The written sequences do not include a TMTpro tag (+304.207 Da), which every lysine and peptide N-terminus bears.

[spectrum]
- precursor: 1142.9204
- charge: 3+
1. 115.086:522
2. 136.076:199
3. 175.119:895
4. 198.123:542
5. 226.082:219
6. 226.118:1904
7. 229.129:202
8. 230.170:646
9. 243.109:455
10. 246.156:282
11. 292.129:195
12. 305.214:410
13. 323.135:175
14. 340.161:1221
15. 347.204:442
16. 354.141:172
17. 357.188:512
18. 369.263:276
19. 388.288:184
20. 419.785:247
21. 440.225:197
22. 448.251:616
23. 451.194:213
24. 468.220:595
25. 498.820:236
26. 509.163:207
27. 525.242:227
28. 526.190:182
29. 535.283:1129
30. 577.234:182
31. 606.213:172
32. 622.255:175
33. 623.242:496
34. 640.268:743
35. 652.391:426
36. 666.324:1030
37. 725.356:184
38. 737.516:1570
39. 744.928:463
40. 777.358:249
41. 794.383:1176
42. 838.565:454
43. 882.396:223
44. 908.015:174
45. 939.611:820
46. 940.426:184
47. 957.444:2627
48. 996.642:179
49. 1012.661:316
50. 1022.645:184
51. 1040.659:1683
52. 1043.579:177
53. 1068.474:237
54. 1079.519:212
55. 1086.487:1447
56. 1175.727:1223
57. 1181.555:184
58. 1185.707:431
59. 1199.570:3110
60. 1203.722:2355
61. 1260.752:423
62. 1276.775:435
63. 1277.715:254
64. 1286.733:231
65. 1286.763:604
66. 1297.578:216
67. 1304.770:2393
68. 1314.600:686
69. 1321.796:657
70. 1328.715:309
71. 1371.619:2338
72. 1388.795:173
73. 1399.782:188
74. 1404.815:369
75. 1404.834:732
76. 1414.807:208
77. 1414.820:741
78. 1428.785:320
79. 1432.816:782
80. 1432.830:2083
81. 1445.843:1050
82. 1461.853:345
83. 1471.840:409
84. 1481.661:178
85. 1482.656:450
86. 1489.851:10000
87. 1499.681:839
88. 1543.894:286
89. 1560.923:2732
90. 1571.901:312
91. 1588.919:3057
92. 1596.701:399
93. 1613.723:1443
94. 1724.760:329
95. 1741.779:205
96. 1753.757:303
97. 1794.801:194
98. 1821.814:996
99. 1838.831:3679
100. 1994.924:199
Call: KTTTYTQGVPQNQGDLEYQMSTTAR, probability 0.99
Modified residues: only the fixed ones; Calculated mass: 3425.7382 Da; Precursor error: +0.3 ppm; Explained intensity: 84%; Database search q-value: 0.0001; From protein: Junction plakoglobin (Jup, Q02257); Location: 57-81; Taxon: Mus musculus; Stretches of unproven order: none
Peak assignments:
| m/z | ion |
|---|---|
| 136.076 | immonium Y |
| 175.119 | y1 |
| 198.123 | internal PQ-CO |
| 226.118 | internal PQ |
| 229.129 | y2-NH3 |
| 243.109 | internal QN |
| 246.156 | y2 |
| 292.129 | internal YQ |
| 305.214 | cleaved tag |
| 340.161 | internal PQN |
| 347.204 | y3 |
| 369.263 | b1^2 |
| 419.785 | b2^2 |
| 448.251 | y4 |
| 468.220 | internal PQNQ |
| 525.242 | internal PQNQG |
| 535.283 | y5 |
| 640.268 | internal PQNQGD |
| 666.324 | y6 |
| 737.516 | b1 |
| 777.358 | y7-NH3 |
| 794.383 | y7 |
| 838.565 | b2 |
| 939.611 | b3 |
| 940.426 | y8-NH3 |
| 957.444 | y8 |
| 1012.661 | a4 |
| 1022.645 | b4-H2O |
| 1040.659 | b4 |
| 1068.474 | y9-H2O |
| 1086.487 | y9 |
| 1175.727 | a5 |
| 1181.555 | y10-H2O |
| 1185.707 | b5-H2O |
| 1199.570 | y10 |
| 1203.722 | b5 |
| 1276.775 | a6 |
| 1286.763 | b6-H2O |
| 1297.578 | y11-NH3 |
| 1304.770 | b6 |
| 1314.600 | y11 |
| 1371.619 | y12 |
| 1404.834 | a7 |
| 1414.820 | b7-H2O |
| 1432.830 | b7 |
| 1461.853 | a8 |
| 1471.840 | b8-H2O |
| 1481.661 | y13-H2O |
| 1482.656 | y13-NH3 |
| 1489.851 | b8 |
| 1499.681 | y13 |
| 1560.923 | a9 |
| 1571.901 | b9-NH3 |
| 1588.919 | b9 |
| 1596.701 | y14-NH3 |
| 1613.723 | y14 |
| 1724.760 | y15-NH3 |
| 1741.779 | y15 |
| 1821.814 | y16-NH3 |
| 1838.831 | y16 |
| 1994.924 | y18 |

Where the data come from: organism=Mus musculus. Conditions of this sample: strain: C57BL/6J; genotype: wild type; mixed in run: ages 6, 15, 24 and 30 months. Digestion of the proteins employed trypsin. MS instrument: Orbitrap Fusion Lumos.